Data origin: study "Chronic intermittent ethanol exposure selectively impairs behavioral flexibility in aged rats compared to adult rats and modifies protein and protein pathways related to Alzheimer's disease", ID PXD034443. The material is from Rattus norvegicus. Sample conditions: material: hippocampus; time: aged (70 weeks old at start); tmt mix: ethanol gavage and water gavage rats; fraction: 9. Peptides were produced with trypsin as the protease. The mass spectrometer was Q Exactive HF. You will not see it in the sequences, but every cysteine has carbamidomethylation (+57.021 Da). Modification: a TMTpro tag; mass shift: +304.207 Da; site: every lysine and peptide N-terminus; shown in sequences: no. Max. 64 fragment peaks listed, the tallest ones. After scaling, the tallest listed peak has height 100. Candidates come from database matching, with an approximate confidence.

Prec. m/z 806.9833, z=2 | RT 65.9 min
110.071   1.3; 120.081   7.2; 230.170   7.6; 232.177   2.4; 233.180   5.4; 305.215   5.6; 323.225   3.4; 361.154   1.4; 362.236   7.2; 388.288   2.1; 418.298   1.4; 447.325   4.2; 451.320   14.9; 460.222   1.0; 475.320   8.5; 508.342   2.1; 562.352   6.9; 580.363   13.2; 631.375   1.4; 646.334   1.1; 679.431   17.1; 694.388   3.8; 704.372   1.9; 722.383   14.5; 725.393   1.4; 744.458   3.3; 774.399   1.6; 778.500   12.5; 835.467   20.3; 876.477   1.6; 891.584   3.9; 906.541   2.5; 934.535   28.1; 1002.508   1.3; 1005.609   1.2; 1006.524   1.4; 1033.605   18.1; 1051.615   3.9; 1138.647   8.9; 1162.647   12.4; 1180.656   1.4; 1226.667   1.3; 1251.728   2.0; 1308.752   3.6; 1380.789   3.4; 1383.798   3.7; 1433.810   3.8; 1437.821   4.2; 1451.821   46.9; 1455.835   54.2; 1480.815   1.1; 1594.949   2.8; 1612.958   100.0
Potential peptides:
#1 GISCIVVEK	near certain
PTMs: only the fixed ones
Molecular formula: C59[13C]14H127N13[15N]4O20S
Calculated mass: 1611.9515 Da
Precursor mass error: +0.3 ppm
Intensity explained: 65%
Bonds covered: 8 of 8
Order not fixed by the main ion series: none
Peak identities:
whole tag 305.215
int. ISC 361.154
b1 362.236
a2 447.325
y1 451.320
int. SCIV 460.222
b2 475.320
b3 562.352
y2 580.363
y3 679.431
a4 694.388
b4-H2O 704.372
b4 722.383
y4 778.500
b5 835.467
y5 891.584
a6 906.541
b6 934.535
a7 1005.609
b7 1033.605
y6 1051.615
y7 1138.647
b8 1162.647
y8 1251.728
precursor 1612.958